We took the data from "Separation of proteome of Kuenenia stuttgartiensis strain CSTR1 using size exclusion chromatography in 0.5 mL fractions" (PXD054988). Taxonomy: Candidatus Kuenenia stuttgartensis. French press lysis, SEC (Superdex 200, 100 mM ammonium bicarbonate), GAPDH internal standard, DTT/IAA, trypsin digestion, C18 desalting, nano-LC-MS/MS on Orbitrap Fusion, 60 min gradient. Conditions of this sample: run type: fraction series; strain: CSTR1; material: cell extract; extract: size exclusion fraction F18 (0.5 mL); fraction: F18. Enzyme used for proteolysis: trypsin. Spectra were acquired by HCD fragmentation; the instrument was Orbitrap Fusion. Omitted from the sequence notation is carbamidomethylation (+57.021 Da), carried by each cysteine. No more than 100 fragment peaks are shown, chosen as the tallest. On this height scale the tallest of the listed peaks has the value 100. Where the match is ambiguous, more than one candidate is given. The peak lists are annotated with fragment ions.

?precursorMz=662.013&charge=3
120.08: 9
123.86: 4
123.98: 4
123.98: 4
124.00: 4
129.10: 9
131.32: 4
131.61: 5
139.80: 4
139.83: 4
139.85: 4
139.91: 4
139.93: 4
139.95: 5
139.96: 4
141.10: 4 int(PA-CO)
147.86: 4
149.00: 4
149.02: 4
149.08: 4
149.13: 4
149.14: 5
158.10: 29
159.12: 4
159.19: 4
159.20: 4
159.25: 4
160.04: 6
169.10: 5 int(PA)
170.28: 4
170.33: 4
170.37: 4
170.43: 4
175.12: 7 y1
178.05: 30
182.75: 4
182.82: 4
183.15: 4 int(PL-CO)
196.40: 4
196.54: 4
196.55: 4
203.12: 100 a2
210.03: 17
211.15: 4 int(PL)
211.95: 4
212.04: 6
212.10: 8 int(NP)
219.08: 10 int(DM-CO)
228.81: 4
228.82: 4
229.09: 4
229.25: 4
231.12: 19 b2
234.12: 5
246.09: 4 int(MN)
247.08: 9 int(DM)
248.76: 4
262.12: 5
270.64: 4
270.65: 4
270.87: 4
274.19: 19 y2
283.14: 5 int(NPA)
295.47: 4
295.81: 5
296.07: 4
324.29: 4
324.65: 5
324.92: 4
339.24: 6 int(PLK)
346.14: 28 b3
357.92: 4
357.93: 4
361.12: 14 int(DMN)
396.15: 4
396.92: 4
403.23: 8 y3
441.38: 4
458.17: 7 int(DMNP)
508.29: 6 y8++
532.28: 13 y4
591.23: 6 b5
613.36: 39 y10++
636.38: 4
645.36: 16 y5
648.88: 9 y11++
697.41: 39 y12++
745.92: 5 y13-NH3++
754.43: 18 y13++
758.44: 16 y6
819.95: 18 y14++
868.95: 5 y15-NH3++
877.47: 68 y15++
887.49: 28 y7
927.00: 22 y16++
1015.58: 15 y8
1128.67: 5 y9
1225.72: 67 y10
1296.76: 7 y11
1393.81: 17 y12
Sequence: MVDMNPAPLKELLEEVR (confident)
Backbone bonds with an ion: 16 of 16
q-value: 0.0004
From protein: DsrE/DsrF-like family protein (KsCSTR_29720, Q1Q5P6)
Taxon: Kuenenia stuttgartiensis
Precursor neutral mass: 1983.017 Da
Order taken from the database: none